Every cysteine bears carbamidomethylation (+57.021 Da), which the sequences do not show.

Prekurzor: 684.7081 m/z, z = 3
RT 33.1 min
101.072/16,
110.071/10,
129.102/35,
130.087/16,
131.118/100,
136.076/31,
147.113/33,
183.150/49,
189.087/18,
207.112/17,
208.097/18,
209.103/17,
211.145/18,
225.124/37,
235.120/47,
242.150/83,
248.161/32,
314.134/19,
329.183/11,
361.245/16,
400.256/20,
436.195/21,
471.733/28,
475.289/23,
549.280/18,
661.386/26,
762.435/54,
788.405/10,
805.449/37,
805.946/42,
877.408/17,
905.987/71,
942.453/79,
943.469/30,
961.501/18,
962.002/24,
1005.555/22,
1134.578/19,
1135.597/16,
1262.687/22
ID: LQSNPHLKEGSVTSVNLTK
Certainty: very strong
Modifications: none; Cleavages seen: 11 of 18; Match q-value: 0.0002; Protein match: Aminoacylase-1 (ACY1, Q03154); Location: 237-255; Taxon: Homo sapiens; Stretches of unproven order: L1-Q2, P5-L7, K8-E9, G10-V12, S14-V15
Fragment matches:
| m/z | ion |
|---|---|
| 242.150 | b_2 |
| 905.987 | y_17++ |
| 762.435 | y_7 |
| 235.120 | internal PH |
| 805.946 | y_15++ isotope |
| 225.124 | b_2-NH3 |
| 805.449 | y_15++ |
| 129.102 | y_1-H2O |
| 147.113 | y_1 |
| 248.161 | y_2 |
| 661.386 | y_6 |
| 962.002 | y_18-NH3++ isotope |
| 475.289 | y_4 |
| 1262.687 | y_12 |
| 1005.555 | y_10 |
| 436.195 | internal SNPH |
| 961.501 | y_18-NH3++ |
| 189.087 | internal TS |
| 361.245 | y_3 |
| 101.072 | imm Q |
| 130.087 | y_1-NH3 |
| 329.183 | b_3 |
| 110.071 | imm H |

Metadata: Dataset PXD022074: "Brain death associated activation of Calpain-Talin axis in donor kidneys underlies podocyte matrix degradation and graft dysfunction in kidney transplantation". Biological source: Homo sapiens. Recorded for this sample: run type: fraction series; material: kidney cortex biopsy, pooled; fraction: gel slice 14. Proteolytic enzyme: trypsin. Run on Q Exactive HF.